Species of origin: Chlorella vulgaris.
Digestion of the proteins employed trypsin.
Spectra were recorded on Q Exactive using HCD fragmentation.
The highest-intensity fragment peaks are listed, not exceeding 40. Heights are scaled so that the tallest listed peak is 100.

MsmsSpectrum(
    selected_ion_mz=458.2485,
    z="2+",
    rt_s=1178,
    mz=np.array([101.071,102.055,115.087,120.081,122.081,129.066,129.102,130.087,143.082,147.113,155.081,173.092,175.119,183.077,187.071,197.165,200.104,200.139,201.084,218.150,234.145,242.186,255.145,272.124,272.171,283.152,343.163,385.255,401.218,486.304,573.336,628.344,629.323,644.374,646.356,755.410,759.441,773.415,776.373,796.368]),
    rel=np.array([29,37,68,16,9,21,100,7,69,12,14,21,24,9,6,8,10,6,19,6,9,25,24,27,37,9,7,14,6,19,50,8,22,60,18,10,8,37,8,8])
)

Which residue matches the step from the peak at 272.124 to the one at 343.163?
Gap 71.039: alanine (A), residue mass 71.037.

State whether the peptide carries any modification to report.
No, none to report.

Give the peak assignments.
175.119 y1 +R, 272.171 y2 +P, 385.255 y3 +L, 486.304 y4 +T, 573.336 y5 +S, 644.374 y6 +A, 773.415 y7 +E, 143.082 b2 +AA, 272.124 b3 +E, 343.163 b4 +A, 255.145 y2-NH3, 755.410 y7-H2O, 115.087 a2, 102.055 imm. E

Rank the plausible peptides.
AAEASTLPR [99%]

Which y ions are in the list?
y1, y2, y3, y4, y5, y6 and y7.

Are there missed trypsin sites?
No missed cleavages.

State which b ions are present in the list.
b2, b3 and b4.

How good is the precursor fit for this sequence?
The calculated value is m/z 458.2483, and the resulting error is +0.3 ppm.